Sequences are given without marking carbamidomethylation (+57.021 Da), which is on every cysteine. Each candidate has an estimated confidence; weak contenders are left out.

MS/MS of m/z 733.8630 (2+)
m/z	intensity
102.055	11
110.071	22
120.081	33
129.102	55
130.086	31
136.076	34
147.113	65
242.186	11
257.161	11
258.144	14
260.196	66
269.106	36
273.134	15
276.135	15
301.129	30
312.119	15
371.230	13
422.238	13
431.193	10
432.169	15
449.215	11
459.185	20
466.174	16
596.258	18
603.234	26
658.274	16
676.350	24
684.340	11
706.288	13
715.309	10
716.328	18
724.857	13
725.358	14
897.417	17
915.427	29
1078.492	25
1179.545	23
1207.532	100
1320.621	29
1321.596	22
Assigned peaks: 102.055: Imm-E | 129.102: y1-H2O | 130.086: y1-NH3 | 136.076: Imm-Y | 147.113: y1 | 242.186: y2-H2O | 260.196: y2 | 371.230: y3-H2O | 449.215: y8^2 | 676.350: y12^2 | 684.340: b6 | 724.857: parent-H2O^2 | 725.358: parent-NH3^2 | 915.427: b9 | 1078.492: b10 | 1207.532: b11 | 1320.621: b12
Interpretation: DANRLNSGSYELK (firm)
Mods: none
Elemental formula: C61H99N19O23
Mass error: -3.2 ppm
Share of listed intensity explained: 56%
Cleavages seen: 7 of 12
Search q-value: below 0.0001
Taxon: Mus musculus
Measured neutral mass: 1465.711 Da
Order not fixed by the main ion series: A2-L5, S7-S9

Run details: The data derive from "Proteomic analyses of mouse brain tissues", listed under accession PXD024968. The sample is from Mus musculus. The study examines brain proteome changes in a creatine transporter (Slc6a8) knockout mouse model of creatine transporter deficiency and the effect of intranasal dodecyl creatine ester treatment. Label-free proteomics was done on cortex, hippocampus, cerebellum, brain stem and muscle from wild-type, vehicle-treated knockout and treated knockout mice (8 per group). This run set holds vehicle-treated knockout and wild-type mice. The enzyme used for digestion was trypsin. Instrument: Q Exactive HF (fragmentation by HCD).